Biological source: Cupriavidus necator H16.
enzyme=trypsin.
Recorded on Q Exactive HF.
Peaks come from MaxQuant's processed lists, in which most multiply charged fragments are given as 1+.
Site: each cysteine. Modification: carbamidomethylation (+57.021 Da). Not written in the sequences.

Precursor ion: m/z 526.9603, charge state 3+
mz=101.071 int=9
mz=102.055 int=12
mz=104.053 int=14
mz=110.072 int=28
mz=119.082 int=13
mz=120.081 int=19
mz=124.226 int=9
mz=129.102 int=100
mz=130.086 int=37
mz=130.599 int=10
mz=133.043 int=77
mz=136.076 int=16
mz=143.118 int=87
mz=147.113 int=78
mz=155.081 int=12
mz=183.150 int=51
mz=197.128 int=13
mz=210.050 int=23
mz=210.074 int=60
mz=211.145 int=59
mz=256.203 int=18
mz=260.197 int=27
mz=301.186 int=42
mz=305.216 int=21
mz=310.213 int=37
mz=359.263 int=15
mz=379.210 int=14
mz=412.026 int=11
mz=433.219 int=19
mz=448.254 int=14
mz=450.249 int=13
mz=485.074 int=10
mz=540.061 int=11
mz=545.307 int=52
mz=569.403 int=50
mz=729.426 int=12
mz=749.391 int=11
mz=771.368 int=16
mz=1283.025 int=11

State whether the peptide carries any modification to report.
Negative.

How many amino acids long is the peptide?
The peptide is 14 residues long.

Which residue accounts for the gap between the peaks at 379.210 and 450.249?
They sit 71.039 apart, and that matches alanine (A) (residue mass 71.037).

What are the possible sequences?
QLHAIDATCPLVIK
Chance of being right: 99%

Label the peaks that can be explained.
147.113 is y1, 260.197 is y2, 359.263 is y3, 569.403 is y5, 729.426 is y6, 379.210 is b3, 450.249 is b4, 749.391 is b7, 129.102 is y1-18, 130.086 is y1-17, 433.219 is b4-17, 101.071 is a1, 310.213 is int. PLV, 110.072 is imm. H, 133.043 is imm. C(cam)

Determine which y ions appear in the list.
y1, y2, y3, y5 and y6.

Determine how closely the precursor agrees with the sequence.
Taking 526.9606 as the calculated m/z, the error equals -0.6 ppm.

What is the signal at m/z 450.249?
Ion: b4. m/z: 450.249. Corresponds to the first 4 residues (QLHA), charge 1+.

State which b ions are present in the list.
b3, b4 and b7.